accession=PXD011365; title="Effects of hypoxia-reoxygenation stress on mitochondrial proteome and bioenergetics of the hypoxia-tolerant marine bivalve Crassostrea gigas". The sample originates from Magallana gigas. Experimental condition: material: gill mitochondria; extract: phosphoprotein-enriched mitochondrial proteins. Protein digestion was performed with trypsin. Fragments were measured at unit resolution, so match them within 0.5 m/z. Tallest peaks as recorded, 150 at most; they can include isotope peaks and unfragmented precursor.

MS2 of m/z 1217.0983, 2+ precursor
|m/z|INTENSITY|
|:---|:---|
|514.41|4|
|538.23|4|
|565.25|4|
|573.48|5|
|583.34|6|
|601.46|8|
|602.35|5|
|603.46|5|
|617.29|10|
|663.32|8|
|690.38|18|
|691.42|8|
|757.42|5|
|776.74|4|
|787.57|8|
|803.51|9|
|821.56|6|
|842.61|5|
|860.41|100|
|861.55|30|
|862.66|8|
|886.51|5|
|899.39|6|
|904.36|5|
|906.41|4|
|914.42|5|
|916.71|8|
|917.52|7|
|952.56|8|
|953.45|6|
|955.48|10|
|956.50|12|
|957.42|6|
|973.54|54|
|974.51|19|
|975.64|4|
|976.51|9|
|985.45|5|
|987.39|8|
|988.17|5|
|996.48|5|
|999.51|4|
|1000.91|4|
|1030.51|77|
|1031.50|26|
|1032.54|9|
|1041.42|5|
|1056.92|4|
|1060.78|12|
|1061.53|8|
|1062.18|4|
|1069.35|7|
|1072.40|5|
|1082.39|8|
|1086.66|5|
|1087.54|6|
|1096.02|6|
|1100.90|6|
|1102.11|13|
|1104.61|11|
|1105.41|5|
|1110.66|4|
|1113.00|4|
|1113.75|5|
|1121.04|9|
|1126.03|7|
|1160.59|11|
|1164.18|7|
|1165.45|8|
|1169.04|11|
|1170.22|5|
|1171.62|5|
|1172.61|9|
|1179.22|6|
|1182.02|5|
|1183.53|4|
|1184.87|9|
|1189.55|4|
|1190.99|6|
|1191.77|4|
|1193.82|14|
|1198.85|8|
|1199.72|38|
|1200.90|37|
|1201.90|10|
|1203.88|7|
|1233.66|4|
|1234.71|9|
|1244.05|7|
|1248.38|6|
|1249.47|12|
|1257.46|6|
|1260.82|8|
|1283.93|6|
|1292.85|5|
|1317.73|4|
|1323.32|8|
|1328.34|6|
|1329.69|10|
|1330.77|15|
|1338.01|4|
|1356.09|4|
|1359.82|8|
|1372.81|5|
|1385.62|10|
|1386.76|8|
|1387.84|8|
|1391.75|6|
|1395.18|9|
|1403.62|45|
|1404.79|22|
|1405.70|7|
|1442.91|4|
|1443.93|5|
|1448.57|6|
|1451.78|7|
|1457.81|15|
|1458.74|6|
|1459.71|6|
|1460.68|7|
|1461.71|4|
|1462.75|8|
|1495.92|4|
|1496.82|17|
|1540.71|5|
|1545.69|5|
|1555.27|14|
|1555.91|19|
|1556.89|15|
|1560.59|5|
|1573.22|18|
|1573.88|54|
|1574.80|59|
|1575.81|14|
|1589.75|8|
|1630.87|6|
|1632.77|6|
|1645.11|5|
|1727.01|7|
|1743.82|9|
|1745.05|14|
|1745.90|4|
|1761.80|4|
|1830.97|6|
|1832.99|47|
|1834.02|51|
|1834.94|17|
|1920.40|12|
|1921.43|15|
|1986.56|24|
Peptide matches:
* TLVEASPYDQIWGIGLSEDDPK | 99%
PTMs: none
Theoretical neutral mass: 2432.1747 Da
Error: +3.0 ppm
Explained intensity: 49%
Backbone bonds with an ion: 12 of 21
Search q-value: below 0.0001
Organism: Magallana gigas
Neutral mass: 2432.182 Da
Identified fragments: 514.41 b5, 573.48 a6, 583.34 b6-H2O, 601.46 b6, 690.38 y6, 691.42 y6 13C, 803.51 y7, 860.41 y8, 861.55 b8, 862.66 b8 13C, 955.48 y9-H2O, 956.50 y9-NH3, 957.42 y9-NH3 13C, 973.54 y9, 974.51 y9 13C, 976.51 b9, 1030.51 y10, 1031.50 y10 13C, 1060.78 y19^2, 1086.66 b10-H2O, 1087.54 b10-NH3, 1104.61 b10, 1199.72 b11-H2O or y11-NH3, 1329.69 y12, 1403.62 b12, 1404.79 b12 13C, 1457.81 y13, 1458.74 y13 13C, 1555.91 b14-H2O, 1573.88 b14, 1574.80 b14 13C, 1630.87 b15, 1727.01 b16-NH3, 1743.82 b16, 1830.97 b17, 1832.99 y16, 1834.02 y16 13C